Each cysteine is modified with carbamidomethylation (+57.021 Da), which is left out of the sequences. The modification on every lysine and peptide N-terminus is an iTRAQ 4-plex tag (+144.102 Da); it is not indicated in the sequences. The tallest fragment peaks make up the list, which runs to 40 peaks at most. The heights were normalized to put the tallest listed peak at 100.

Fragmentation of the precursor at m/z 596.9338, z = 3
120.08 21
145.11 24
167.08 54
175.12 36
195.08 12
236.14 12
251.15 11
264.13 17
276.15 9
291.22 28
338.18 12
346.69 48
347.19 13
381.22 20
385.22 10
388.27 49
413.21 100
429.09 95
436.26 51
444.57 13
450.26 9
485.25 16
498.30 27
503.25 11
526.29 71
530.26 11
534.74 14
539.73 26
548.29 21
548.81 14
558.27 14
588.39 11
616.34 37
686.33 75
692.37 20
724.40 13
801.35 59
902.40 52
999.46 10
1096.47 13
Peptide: MHLPS(ph)PTDSNFYR
Confidence in the match: 99%
Calculated mass: 1787.7824 Da; Explained intensity: 54%; Bonds covered: 10 of 12; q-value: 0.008; Organism: Homo sapiens; Neutral mass: 1787.780 Da; Order taken from the database: P4-S5, S9-N10
Fragment annotation: 120.08 -> immonium F; 145.11 -> intact tag; 175.12 -> y1; 251.15 -> int HL; 276.15 -> b1; 338.18 -> y2; 346.69 -> b5-98^2+; 347.19 -> b5-98^2+ 13C; 413.21 -> b2; 485.25 -> y3; 498.30 -> a3; 503.25 -> b8-98^2+; 526.29 -> b3; 534.74 -> y9-98^2+; 686.33 -> y5; 692.37 -> b5-98; 801.35 -> y6; 902.40 -> y7; 999.46 -> y8

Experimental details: The sample analysed here came from Homo sapiens. Recorded for this sample: strain: HCT116; material: cells; extract: IMAC phosphopeptide enrichment; itraq mix: metastatic clone (116, 117) and non-metastatic parent clone (114, 115). The protease here was trypsin. Note that the instrument was LTQ Orbitrap Velos.